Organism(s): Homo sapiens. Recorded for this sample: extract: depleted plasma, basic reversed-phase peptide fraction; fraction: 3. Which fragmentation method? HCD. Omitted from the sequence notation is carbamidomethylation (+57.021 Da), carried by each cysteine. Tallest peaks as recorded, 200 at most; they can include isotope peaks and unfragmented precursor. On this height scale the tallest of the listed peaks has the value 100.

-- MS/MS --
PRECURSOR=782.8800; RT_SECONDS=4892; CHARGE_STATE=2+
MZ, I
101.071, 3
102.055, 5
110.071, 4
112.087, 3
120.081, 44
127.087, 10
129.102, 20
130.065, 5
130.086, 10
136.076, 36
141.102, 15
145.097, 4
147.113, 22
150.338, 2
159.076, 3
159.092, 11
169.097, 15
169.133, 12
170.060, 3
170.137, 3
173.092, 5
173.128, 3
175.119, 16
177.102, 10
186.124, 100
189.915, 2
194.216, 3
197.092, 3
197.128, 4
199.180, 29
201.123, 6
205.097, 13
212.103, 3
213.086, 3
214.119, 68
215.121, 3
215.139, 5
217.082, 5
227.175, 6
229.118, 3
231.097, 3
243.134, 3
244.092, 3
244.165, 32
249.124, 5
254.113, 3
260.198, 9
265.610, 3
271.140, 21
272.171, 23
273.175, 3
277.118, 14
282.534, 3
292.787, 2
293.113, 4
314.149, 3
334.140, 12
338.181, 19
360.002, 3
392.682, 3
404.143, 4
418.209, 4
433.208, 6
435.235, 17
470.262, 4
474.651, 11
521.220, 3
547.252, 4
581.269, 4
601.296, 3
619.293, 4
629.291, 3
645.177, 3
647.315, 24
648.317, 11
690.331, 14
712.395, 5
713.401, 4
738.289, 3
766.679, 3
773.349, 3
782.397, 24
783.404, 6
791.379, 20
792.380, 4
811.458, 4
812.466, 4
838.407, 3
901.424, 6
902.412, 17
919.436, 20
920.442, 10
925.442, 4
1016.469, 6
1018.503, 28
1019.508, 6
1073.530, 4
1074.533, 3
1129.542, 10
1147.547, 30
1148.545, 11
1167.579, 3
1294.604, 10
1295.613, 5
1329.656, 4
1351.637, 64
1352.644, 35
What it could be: {"NVGFEVQTAEDDLK": "secure, 99%"}
PTMs: none
Elemental formula: C67H105N17O26
Calculated mass: 1563.7417 Da
Precursor error: +2.4 ppm
Matched intensity: 59%
Bond coverage: 10 of 13
From protein: Complement component C6 (C6, P13671)
Neutral mass: 1563.745 Da
Fragment annotation: a2 = 186.124; b2 = 214.119; y12 = 1351.637; F immonium = 120.081; y12 M+1 = 1352.644; y10 = 1147.547; y9 = 1018.503; y1 = 147.113; b3 = 271.140; y8 = 919.436; y1-H2O = 129.102; y7 = 791.379; y8-NH3 = 902.412; int. FE = 277.118; y6 = 690.331; int. GF = 205.097; int. GFE = 334.140; y10 M+1 = 1148.545; y1-NH3 = 130.086; int. GF-CO = 177.102; y8 M+1 = 920.442; y11 = 1294.604; y10-H2O = 1129.542; y2 = 260.198; int. VGFE = 433.208; y9 M+1 = 1019.508; int. EV-CO = 201.123; y8-H2O = 901.424; int. TA = 173.092; int. FE-CO = 249.124; y11 M+1 = 1295.613; E immonium = 102.055; int. TA-CO = 145.097; b4 = 418.209; b5 = 547.252; y5 = 619.293; y7 M+1 = 792.380; b2-NH3 = 197.092; Q immonium = 101.071; b3-NH3 = 254.113; b6-NH3 = 629.291; int. EV = 229.118; b2 M+1 = 215.121